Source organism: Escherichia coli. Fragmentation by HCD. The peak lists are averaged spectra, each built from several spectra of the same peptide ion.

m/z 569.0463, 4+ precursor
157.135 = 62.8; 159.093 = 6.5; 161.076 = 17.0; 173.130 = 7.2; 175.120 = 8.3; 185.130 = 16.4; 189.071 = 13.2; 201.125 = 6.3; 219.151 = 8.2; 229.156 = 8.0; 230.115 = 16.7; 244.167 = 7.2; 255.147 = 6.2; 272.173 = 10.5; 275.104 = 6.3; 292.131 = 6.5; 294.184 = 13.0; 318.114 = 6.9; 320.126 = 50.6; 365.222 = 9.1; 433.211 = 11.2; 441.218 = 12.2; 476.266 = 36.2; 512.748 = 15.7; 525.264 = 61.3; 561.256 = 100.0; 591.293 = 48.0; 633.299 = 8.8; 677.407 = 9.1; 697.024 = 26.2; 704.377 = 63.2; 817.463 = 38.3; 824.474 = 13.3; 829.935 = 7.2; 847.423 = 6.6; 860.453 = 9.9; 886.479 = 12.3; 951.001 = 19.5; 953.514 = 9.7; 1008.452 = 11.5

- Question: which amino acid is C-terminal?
  Lysine, i.e. K.

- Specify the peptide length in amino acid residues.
  The peptide has 19 residues.

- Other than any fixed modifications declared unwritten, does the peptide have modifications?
  Modifications to report: none.

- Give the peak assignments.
  - y2, 294.184
- y3, 365.222
- y6, 677.407
- y7, 824.474
- y8, 953.514
- y13(2+), 829.935
- y14(2+), 886.479
- y15(2+), 951.001
- y17(3+), 697.024
- b2, 185.130
- a2, 157.135
- GME internal, 318.114

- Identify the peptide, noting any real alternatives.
  ALGMELERYEKEFAQLAFK - 0.99

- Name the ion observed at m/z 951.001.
  The peak at m/z 951.001 belongs to y15(2+), i.e. the last 15 residues (ELERYEKEFAQLAFK), charge 2+.

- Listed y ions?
  y2, y3, y6, y7, y8, y13, y14, y15 and y17.

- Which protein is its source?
  Medium/long-chain acyl-CoA thioesterase YigI (yigI, P0ADP2), residues 27 to 45.

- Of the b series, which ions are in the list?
  b2.